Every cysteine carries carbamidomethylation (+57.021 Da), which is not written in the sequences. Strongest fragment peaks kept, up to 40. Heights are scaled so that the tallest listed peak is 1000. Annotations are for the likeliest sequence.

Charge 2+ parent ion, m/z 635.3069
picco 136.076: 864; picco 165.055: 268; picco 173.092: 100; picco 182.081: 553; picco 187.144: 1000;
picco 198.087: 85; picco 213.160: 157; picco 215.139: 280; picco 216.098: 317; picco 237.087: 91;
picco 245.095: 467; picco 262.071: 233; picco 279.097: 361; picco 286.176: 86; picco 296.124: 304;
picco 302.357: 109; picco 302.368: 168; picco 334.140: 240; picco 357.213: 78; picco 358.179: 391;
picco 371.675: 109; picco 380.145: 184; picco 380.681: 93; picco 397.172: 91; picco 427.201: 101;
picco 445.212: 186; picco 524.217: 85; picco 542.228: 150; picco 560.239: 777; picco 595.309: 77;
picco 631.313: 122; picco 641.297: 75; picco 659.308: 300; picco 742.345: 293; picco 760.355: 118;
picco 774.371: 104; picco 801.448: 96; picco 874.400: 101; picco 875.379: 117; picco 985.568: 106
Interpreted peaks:
- y1 +Y, 182.08
- y2 +N, 296.12
- y3 +T, 397.17
- b2 +TL, 215.14
- b7, 774.37
- y2-NH3, 279.10
- y3-NH3, 380.15
- a2, 187.14
- int. LPM(+15.99), 358.18
- int. PM(+15.99)LS, 445.21
- int. PM(+15.99)LSD, 560.24
- int. PM(+15.99)LSDV, 659.31
- immonium Y, 136.08
Best hit: TLPM(+15.99)LSDVTNY (almost certain)
Monoisotopic mass: 1268.5959 Da | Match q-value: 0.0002 | Protein: Small ribosomal subunit protein uS2 (rpsB, Q5ZUS8) | Position in protein: 46-56 | Protein's organism: Legionella pneumophila | Termini: one end was not made by the enzyme | Stretches of unproven order: T1-L2, P3-D7

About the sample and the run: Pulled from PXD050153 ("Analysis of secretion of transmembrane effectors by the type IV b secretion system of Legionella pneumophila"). The sample comes from Legionella pneumophila. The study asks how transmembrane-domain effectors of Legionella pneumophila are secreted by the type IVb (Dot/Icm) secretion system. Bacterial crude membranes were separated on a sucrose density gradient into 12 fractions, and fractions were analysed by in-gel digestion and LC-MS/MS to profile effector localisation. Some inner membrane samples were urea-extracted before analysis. Protease for the digest: trypsin. Fragmentation: HCD; instrument: Q Exactive.